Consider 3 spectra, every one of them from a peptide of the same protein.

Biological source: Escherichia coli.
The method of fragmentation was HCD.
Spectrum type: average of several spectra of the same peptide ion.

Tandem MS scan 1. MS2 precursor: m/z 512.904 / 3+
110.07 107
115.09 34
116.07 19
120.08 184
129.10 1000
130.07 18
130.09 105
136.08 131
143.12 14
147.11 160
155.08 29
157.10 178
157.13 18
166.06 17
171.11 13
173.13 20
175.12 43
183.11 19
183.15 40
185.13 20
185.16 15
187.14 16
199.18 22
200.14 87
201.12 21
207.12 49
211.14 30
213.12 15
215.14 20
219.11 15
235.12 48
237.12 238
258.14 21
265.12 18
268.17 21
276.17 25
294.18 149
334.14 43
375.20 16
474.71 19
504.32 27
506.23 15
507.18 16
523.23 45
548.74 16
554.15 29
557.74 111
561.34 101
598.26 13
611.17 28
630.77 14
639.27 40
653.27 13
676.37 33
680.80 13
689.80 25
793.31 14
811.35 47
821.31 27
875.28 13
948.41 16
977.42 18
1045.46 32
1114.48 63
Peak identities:
y1 147.11
y2 294.18
y4 504.32
y5 561.34
y6 676.37
b2 157.10
b3 258.14
y1-NH3 130.09
y2-H2O 276.17
a2 129.10
GP internal 155.08
VT-CO internal 173.13
VT-H2O internal 183.11
PL-CO internal 183.15
VT internal 201.12
PH-CO internal 207.12
PL internal 211.14
PH internal 235.12
TY-CO internal 237.12
TY internal 265.12
GPL internal 268.17
imm H 110.07
imm F 120.08
imm Y 136.08
Matches:
  GVTYCPHCDGPLFK - near certain, 99%

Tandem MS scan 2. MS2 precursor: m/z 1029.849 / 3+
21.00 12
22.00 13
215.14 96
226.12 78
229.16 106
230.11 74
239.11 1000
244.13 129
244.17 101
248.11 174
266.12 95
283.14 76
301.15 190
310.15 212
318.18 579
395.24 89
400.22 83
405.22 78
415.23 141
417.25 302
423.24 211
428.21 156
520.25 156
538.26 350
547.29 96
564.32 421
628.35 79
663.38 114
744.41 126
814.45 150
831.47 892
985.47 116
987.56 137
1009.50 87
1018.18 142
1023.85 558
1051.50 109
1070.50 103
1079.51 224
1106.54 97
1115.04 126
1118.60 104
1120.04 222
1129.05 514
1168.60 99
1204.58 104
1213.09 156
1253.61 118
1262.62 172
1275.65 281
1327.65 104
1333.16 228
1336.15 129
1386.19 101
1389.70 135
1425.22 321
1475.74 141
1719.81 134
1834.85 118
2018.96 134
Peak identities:
y3 318.18
y4 417.25
y5 564.32
y6 663.38
y8 831.47
y10 987.56
y11 1118.60
y14^2 744.41
y24^2 1275.65
y25^2 1333.16
y26^2 1389.70
y27^2 1425.22
y28^2 1475.74
b2 239.11
b3 310.15
b4 423.24
b5 538.26
b18^2 985.47
b20^2 1079.51
b21^2 1129.05
b23^2 1213.09
b24^2 1262.62
b25^2 1336.15
y3-NH3 301.15
y4-NH3 400.22
y5-NH3 547.29
y8-NH3 814.45
b4-H2O 405.22
b5-H2O 520.25
b20-H2O^2 1070.50
b21-H2O^2 1120.04
b23-NH3^2 1204.58
b24-H2O^2 1253.61
b25-NH3^2 1327.65
a4 395.24
precursor-H2O^3 1023.85
IT internal 215.14
PAVF internal 415.23
PAVFVN internal 628.35
Matches:
  HTAIDGGTFQNEITDRNVMGVPAVFVNGK - near certain, 99%

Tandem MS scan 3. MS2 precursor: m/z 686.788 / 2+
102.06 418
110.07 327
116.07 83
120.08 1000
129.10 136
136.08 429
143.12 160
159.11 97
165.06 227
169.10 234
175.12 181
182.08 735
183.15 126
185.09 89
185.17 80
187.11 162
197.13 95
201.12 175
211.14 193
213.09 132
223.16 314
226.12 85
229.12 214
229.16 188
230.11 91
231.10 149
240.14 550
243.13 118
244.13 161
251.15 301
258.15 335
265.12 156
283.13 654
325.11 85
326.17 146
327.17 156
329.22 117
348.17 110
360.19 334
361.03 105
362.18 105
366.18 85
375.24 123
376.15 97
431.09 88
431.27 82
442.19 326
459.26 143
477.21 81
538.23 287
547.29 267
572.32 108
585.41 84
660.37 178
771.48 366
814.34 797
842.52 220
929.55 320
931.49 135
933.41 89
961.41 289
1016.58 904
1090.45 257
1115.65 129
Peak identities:
y1 182.08
y2 283.13
b2 251.15
b3 366.18
b5 538.23
b7 814.34
b8 961.41
b9 1090.45
y2-H2O 265.12
b3-H2O 348.17
a2 223.16
a8 933.41
imm E 102.06
imm H 110.07
imm F 120.08
imm Y 136.08
Matches:
  HIDGDFEFETY - near certain, 99%

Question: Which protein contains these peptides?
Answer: Alkyl hydroperoxide reductase subunit F (ahpF, P35340).

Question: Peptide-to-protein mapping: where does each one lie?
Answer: HIDGDFEFETY (114-124), HTAIDGGTFQNEITDRNVMGVPAVFVNGK (151-179), GVTYCPHCDGPLFK (341-354).

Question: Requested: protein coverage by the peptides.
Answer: The sequence coverage is 54 of 521 residues, equal to 10%.